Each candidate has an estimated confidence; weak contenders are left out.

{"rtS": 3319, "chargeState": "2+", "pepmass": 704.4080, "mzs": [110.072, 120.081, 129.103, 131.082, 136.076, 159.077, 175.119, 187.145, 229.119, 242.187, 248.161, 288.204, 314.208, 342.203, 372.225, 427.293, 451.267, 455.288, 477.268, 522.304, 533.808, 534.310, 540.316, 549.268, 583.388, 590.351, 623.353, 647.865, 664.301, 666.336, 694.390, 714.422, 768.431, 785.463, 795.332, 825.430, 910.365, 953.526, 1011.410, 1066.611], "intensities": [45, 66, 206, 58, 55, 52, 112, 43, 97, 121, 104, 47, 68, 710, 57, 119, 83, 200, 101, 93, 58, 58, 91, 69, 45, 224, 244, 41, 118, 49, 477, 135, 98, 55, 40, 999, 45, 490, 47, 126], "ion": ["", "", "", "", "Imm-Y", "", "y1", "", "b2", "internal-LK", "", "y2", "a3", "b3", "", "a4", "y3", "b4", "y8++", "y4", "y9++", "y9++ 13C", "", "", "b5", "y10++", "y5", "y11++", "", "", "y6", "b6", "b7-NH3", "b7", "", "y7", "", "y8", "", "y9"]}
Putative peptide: LDILKMATAYIR, 0.99
Elemental formula: C64H110N16O17S
Calculated monoisotopic mass: 1406.7956 Da
Precursor error: +4.2 ppm
Intensity explained: 82%
Bonds covered: 11 of 11
Source protein: Beta,beta-carotene 15,15'-dioxygenase (BCO1, Q9HAY6)
Location: 255-266
Residues the ladder does not order: none

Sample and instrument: Organism(s): Homo sapiens. Proteolysis was carried out with trypsin. Fragmentation was done with HCD.